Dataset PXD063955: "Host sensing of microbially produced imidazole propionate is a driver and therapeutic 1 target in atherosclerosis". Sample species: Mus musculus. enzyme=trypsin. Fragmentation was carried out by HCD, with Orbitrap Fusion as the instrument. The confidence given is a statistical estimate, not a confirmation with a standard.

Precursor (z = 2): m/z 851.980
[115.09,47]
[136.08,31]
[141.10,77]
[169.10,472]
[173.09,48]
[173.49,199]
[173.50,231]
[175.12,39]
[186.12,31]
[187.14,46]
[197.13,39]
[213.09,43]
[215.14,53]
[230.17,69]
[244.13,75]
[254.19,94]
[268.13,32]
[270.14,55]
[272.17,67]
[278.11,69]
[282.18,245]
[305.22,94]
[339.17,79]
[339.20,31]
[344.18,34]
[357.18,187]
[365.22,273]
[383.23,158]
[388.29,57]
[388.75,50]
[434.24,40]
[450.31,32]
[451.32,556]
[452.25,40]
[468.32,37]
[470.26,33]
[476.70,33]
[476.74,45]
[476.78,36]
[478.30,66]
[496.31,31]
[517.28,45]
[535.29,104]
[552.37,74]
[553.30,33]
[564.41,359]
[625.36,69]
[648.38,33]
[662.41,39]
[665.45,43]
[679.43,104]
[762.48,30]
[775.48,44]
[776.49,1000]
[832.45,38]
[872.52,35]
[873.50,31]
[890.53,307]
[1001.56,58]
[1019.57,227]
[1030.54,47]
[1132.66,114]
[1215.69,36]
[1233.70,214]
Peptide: STPAITLENPDIK(+304.21), 99%
Molecular formula: C69[13C]7H128N16[15N]2O25
Bonds covered: 9 of 12
From protein: NADH-cytochrome b5 reductase 3 (Cyb5r3, Q9DCN2)
Position in protein: 30-42
Species: Mus musculus
Order not shown by the fragments: S1-A4
Assignments:
[115.09,47] <unknown>
[136.08,31] <unknown>
[141.10,77] <int PA-CO>
[169.10,472] <int PA>
[173.09,48] <unknown>
[173.49,199] <unknown>
[173.50,231] <unknown>
[175.12,39] <unknown>
[186.12,31] <unknown>
[187.14,46] <int IT-CO>
[197.13,39] <int IT-H2O>
[213.09,43] <int PD>
[215.14,53] <int IT>
[230.17,69] <unknown>
[244.13,75] <unknown>
[254.19,94] <unknown>
[268.13,32] <b3-H2O+>
[270.14,55] <int TPA>
[272.17,67] <unknown>
[278.11,69] <unknown>
[282.18,245] <int PAI>
[305.22,94] <whole tag>
[339.17,79] <b4-H2O+>
[339.20,31] <unknown>
[344.18,34] <int TLE>
[357.18,187] <b4+>
[365.22,273] <unknown>
[383.23,158] <int TPAI>
[388.29,57] <unknown>
[388.75,50] <unknown>
[434.24,40] <unknown>
[450.31,32] <unknown>
[451.32,556] <y1+>
[452.25,40] <b5-H2O+>
[468.32,37] <unknown>
[470.26,33] <b5+>
[476.70,33] <unknown>
[476.74,45] <unknown>
[476.78,36] <unknown>
[478.30,66] <unknown>
[496.31,31] <int PAITL>
[517.28,45] <unknown>
[535.29,104] <unknown>
[552.37,74] <unknown>
[553.30,33] <b6-H2O+>
[564.41,359] <y2+>
[625.36,69] <int PAITLE>
[648.38,33] <unknown>
[662.41,39] <y3-NH3+>
[665.45,43] <unknown>
[679.43,104] <y3+>
[762.48,30] <unknown>
[775.48,44] <unknown>
[776.49,1000] <y4+>
[832.45,38] <unknown>
[872.52,35] <y5-H2O+>
[873.50,31] <y5-NH3+>
[890.53,307] <y5+>
[1001.56,58] <y6-H2O+>
[1019.57,227] <y6+>
[1030.54,47] <unknown>
[1132.66,114] <y7+>
[1215.69,36] <y8-H2O+>
[1233.70,214] <y8+>